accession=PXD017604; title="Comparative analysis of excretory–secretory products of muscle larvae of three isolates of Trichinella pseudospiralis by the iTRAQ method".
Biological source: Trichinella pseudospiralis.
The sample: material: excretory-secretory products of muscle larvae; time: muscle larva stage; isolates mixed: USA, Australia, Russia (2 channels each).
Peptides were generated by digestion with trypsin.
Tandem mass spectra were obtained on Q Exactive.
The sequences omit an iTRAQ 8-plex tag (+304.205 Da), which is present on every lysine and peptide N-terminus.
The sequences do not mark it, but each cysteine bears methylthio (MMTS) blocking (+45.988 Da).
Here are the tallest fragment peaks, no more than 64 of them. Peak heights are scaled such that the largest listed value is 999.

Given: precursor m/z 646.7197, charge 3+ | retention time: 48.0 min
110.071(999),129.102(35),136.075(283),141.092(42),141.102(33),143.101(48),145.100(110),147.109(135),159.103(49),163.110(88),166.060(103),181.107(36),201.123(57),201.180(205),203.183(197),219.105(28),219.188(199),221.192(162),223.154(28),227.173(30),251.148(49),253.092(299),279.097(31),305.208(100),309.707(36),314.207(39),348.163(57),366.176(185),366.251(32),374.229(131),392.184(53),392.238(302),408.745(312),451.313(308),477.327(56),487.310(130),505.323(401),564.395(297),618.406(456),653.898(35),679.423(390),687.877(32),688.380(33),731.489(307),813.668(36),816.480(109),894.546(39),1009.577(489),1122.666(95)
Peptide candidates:
#1 SILLYDIHDLK (confidence 99%)
Mods: only the fixed ones
Monoisotopic mass: 1937.1447 Da
Precursor error: -3.8 ppm
Explained intensity: 75%
Bonds covered: 10 of 10
Identified fragments:
- 451.313: y1 +K
- 564.395: y2 +L
- 679.423: y3 +D
- 816.480: y4 +H
- 408.745: y4²⁺
- 392.238: b1 +S
- 505.323: b2 +I
- 618.406: b3 +L
- 731.489: b4 +L
- 894.546: b5 +Y
- 1009.577: b6 +D
- 1122.666: b7 +I
- 687.877: b9²⁺ +HD
- 487.310: b2-H2O
- 477.327: a2
- 223.154: internal IH-CO
- 227.173: internal IL
- 251.148: internal IH
- 253.092: internal HD
- 279.097: internal YD
- 366.176: internal DIH
- 110.071: immonium H
- 136.075: immonium Y
- 305.208: intact tag
- 688.380: b9²⁺ 13C